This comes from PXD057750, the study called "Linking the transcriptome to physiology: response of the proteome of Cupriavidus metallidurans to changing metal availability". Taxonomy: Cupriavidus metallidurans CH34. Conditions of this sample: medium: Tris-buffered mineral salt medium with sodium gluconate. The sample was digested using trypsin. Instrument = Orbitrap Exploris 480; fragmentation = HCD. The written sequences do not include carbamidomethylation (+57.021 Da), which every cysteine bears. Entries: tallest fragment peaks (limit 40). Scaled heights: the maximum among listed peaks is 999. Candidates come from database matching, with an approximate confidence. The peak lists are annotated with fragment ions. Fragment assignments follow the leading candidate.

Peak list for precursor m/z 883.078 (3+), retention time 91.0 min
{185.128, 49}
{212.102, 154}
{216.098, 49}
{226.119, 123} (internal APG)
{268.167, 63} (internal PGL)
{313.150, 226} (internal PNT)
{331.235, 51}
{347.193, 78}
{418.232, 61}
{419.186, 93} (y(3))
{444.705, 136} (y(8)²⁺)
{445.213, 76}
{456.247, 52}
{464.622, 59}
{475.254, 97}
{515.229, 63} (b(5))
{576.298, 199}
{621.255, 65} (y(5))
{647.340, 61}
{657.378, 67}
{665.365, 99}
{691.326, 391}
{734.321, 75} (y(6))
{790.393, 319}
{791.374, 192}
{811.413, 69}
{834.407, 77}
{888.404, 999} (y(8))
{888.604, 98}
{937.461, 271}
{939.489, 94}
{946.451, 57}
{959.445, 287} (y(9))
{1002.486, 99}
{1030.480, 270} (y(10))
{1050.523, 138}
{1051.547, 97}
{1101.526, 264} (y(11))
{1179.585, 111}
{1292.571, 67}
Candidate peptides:
#1 AMPNTPALAGM(+15.99)GM(+15.99)TGLAAAPGLSDEDR	85%
#2 none of these	15%
Mods: oxidation on M11 and oxidation on M13 | Calculated mass: 2646.2088 Da | Bond coverage: 8 of 26 | Protein: Pyrroline-5-carboxylate reductase (proC, Q1LJ65) | Position in protein: 117-143 | Precursor neutral mass: 2646.212 Da | Order not shown by the fragments: A1-T5, P6-L16, P20-G21, S23-D24, E25-R27